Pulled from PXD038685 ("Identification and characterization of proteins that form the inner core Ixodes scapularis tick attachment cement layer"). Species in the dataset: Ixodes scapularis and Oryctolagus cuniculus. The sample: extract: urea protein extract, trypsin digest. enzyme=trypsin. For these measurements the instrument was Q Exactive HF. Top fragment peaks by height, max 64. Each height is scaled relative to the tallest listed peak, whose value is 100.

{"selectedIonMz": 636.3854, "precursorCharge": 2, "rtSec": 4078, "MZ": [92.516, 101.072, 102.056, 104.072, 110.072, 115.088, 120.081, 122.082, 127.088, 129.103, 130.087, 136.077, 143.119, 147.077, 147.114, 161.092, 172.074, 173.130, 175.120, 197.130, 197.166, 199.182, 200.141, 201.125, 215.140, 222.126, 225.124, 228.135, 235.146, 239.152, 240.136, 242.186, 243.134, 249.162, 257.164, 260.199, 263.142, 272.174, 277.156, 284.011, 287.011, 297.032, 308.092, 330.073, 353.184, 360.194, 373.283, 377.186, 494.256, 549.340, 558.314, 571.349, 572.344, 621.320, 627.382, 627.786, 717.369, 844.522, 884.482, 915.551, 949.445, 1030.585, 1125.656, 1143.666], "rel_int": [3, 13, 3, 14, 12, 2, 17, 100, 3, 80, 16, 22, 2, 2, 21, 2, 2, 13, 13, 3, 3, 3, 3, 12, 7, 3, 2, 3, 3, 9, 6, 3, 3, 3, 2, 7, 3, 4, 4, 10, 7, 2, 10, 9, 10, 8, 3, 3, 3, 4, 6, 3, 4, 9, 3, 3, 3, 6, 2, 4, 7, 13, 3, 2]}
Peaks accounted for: 147.11 [y1] | 260.20 [y2] | 373.28 [y3] | 844.52 [y7] | 915.55 [y8] | 1030.59 [y9] | 1143.67 [y10] | 572.34 [y10(2+)] | 242.19 [b2] | 1125.66 [b10] | 129.10 [y1-H2O] | 130.09 [y1-NH3] | 627.38 [precursor-H2O(2+)] | 102.06 [immonium E]
Shortlist:
#1 KLDAVEKDLLK 0.99
Elemental formula: C57H102N14O18 | Theoretical neutral mass: 1270.7497 Da | Cleavages seen: 7 of 10 | Source protein: Oligomycin sensitivity conferral protein (A0A4D5RQ37) | Location: 21-31 | Observed mass: 1270.756 Da